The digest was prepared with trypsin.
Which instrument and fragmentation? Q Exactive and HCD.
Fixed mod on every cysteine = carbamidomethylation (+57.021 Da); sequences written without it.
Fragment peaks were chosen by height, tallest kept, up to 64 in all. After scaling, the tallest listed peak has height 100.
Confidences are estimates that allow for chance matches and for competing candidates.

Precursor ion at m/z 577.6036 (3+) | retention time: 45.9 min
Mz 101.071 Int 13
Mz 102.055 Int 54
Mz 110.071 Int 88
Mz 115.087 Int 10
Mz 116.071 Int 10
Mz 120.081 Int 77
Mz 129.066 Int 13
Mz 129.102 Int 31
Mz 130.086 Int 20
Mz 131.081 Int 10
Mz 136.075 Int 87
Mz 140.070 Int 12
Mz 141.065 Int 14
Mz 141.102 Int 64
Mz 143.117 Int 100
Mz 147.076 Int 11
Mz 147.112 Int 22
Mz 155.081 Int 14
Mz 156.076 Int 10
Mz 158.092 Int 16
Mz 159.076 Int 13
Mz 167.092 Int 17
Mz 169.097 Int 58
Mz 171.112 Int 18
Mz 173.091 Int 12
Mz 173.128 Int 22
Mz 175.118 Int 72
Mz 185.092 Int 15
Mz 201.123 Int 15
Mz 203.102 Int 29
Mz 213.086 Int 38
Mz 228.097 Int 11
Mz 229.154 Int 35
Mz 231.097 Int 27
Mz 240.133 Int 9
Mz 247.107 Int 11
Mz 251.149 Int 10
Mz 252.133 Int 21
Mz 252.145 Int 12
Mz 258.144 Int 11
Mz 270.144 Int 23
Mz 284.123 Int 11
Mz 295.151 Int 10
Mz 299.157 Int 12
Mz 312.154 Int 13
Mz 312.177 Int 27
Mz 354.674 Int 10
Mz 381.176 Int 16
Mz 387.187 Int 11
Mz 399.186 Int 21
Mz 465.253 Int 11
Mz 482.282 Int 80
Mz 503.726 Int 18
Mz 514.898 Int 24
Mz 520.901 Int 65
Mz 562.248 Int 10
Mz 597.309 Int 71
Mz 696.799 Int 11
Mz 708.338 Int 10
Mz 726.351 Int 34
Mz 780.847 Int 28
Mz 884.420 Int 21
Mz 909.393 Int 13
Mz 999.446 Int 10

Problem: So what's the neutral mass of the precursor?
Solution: It is 1729.789 Da, since (m/z − 1.00728) × 3 gives that value.

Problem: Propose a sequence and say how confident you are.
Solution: {"GIPATEYDGTEN(deam)GLHR": "confident"}

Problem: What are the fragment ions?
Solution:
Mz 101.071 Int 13 n/a
Mz 102.055 Int 54 imm. E
Mz 110.071 Int 88 imm. H
Mz 115.087 Int 10 n/a
Mz 116.071 Int 10 n/a
Mz 120.081 Int 77 n/a
Mz 129.066 Int 13 n/a
Mz 129.102 Int 31 n/a
Mz 130.086 Int 20 n/a
Mz 131.081 Int 10 GT-CO internal
Mz 136.075 Int 87 imm. Y
Mz 140.070 Int 12 n/a
Mz 141.065 Int 14 GT-H2O internal
Mz 141.102 Int 64 PA-CO internal
Mz 143.117 Int 100 a2
Mz 147.076 Int 11 n/a
Mz 147.112 Int 22 n/a
Mz 155.081 Int 14 AT-H2O internal
Mz 156.076 Int 10 n/a
Mz 158.092 Int 16 y1-NH3
Mz 159.076 Int 13 GT internal
Mz 167.092 Int 17 n/a
Mz 169.097 Int 58 PA internal
Mz 171.112 Int 18 b2
Mz 173.091 Int 12 AT internal
Mz 173.128 Int 22 n/a
Mz 175.118 Int 72 y1
Mz 185.092 Int 15 n/a
Mz 201.123 Int 15 n/a
Mz 203.102 Int 29 TE-CO internal
Mz 213.086 Int 38 TE-H2O internal
Mz 228.097 Int 11 n/a
Mz 229.154 Int 35 n/a
Mz 231.097 Int 27 TE internal
Mz 240.133 Int 9 n/a
Mz 247.107 Int 11 n/a
Mz 251.149 Int 10 LH internal
Mz 252.133 Int 21 PAT-H2O internal
Mz 252.145 Int 12 n/a
Mz 258.144 Int 11 n/a
Mz 270.144 Int 23 PAT internal
Mz 284.123 Int 11 n/a
Mz 295.151 Int 10 y2-NH3
Mz 299.157 Int 12 y5^2+
Mz 312.154 Int 13 n/a
Mz 312.177 Int 27 y2
Mz 354.674 Int 10 y6-H2O^2+
Mz 381.176 Int 16 n/a
Mz 387.187 Int 11 n/a
Mz 399.186 Int 21 PATE internal
Mz 465.253 Int 11 y4-NH3
Mz 482.282 Int 80 y4
Mz 503.726 Int 18 n/a
Mz 514.898 Int 24 n/a
Mz 520.901 Int 65 y14^3+
Mz 562.248 Int 10 PATEY internal
Mz 597.309 Int 71 y5
Mz 696.799 Int 11 y12^2+
Mz 708.338 Int 10 y6-H2O
Mz 726.351 Int 34 y6
Mz 780.847 Int 28 y14^2+
Mz 884.420 Int 21 y8
Mz 909.393 Int 13 n/a
Mz 999.446 Int 10 y9